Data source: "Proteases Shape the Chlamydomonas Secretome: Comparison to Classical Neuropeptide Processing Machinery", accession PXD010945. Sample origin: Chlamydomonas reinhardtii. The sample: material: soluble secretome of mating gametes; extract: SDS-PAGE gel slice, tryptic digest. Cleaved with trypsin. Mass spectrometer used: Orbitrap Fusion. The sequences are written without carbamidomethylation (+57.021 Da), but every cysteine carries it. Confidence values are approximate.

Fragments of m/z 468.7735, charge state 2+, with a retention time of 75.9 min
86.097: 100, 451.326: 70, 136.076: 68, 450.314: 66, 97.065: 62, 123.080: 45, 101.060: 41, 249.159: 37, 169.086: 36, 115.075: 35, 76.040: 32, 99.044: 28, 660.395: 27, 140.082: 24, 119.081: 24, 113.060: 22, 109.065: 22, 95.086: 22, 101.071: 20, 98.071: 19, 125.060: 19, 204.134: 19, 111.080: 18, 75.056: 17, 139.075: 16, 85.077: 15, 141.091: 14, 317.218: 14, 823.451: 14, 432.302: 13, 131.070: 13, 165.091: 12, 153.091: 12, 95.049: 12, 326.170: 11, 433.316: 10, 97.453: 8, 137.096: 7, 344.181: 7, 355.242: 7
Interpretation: LYETLLGK (confidence 95%)
Molecular formula: C44H73N9O13
Calculated mass: 935.5328 Da
Precursor mass error: -0.4 ppm
Explained intensity: 28%
Bond coverage: 4 of 7
Protein's organism: Chlamydomonas reinhardtii
Neutral mass: 935.532 Da
Identified fragments: {"y2": 204.134, "y3": 317.218, "y6": 660.395, "y7": 823.451, "a2": 249.159, "int. ETL-H2O": 326.170, "int. ETL": 344.181, "immonium L/I": 86.097, "immonium Y": 136.076}